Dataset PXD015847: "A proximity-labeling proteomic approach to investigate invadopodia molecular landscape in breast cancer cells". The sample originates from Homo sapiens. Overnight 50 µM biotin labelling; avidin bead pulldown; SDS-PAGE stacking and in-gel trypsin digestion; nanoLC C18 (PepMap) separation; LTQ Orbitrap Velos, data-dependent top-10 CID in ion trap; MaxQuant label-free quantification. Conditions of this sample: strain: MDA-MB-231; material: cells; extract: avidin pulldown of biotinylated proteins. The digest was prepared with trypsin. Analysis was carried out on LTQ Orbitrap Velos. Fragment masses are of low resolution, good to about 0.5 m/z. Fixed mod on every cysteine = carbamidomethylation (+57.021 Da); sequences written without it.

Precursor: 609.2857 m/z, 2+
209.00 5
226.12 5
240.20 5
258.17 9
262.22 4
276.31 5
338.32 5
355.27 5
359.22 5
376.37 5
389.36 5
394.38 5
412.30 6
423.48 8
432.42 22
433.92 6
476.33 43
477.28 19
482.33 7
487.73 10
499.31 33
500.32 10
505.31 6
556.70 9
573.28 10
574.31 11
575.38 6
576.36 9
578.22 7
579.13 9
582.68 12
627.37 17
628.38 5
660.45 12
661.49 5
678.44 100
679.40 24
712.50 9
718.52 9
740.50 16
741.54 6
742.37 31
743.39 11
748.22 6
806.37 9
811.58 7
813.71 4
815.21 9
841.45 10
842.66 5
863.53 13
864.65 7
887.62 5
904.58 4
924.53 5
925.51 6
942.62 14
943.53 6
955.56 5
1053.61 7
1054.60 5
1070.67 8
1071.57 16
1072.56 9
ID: (-17.03)-QNEGKSDSLEK
Confidence: 0.99
Molecular formula: C49H80N14O22
Precursor error: -0.3 ppm
Backbone bonds with an ion: 9 of 10
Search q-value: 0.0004
Source protein: SH3 and PX domain-containing protein 2A (SH3PXD2A, Q5TCZ1)
Order not fixed by the main ion series: Q1-N2
Annotated peaks: 226.12 (b2), 258.17 (y2-H2O), 276.31 (y2), 338.32 (b3-NH3), 355.27 (b3), 389.36 (y3), 412.30 (b4), 432.42 (y8++), 476.33 (y4), 573.28 (y5-H2O), 574.31 (y5-NH3), 627.37 (b6), 628.38 (b6 iso1), 660.45 (y6-H2O), 661.49 (y6-H2O iso1), 678.44 (y6), 679.40 (y6 iso1), 742.37 (b7), 743.39 (b7 iso1), 806.37 (y7), 863.53 (y8), 864.65 (y8 iso1), 924.53 (b9-H2O), 925.51 (b9-NH3), 942.62 (b9), 943.53 (b9 iso1), 1053.61 (b10-H2O), 1071.57 (b10), 1072.56 (b10 iso1)